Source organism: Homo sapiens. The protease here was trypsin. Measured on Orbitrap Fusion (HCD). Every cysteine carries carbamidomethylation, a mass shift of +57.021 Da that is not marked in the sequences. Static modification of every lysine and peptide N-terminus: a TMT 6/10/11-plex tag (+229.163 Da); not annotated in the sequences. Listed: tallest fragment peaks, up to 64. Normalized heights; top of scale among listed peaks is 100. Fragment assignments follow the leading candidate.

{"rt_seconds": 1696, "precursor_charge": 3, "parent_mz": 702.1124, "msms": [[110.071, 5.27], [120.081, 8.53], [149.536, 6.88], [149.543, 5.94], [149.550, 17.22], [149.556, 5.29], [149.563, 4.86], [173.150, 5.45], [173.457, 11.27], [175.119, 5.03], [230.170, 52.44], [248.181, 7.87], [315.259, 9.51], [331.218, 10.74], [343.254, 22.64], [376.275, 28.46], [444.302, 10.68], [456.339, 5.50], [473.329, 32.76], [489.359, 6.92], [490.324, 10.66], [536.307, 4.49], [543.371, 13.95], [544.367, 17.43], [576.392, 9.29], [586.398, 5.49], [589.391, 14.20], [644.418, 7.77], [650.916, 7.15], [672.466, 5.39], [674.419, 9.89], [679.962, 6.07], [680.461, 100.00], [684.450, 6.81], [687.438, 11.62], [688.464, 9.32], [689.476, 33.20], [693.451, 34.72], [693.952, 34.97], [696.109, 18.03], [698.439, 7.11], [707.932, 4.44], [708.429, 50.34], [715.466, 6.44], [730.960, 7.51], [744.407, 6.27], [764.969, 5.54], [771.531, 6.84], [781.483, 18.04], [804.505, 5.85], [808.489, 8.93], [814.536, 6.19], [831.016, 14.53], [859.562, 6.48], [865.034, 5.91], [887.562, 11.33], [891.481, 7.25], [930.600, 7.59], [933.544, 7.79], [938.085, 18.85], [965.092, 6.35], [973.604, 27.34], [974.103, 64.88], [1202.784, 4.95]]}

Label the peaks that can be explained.
  376.275 y1 +K
  489.359 y2 +I
  576.392 y3 +S
  689.476 y4 +L
  804.505 y5 +D
  933.544 y6 +E
  674.419 y8^2 +GK
  730.960 y9^2 +L
  781.483 y10^2 +T
  831.016 y11^2 +V
  887.562 y12^2 +L
  331.218 b1 +T
  444.302 b2 +L
  543.371 b3 +V
  644.418 b4 +T
  586.398 b7^2 +LGK
  650.916 b8^2 +E
  708.429 b9^2 +D
  764.969 b10^2 +L
  808.489 b11^2 +S
  865.034 b12^2 +I
  696.109 p-H2O^3
  230.170 whole tag

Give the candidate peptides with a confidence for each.
* TLVTLGKEDLSIK: 0.99

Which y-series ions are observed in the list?
y1, y2, y3, y4, y5, y6, y8, y9, y10, y11 and y12.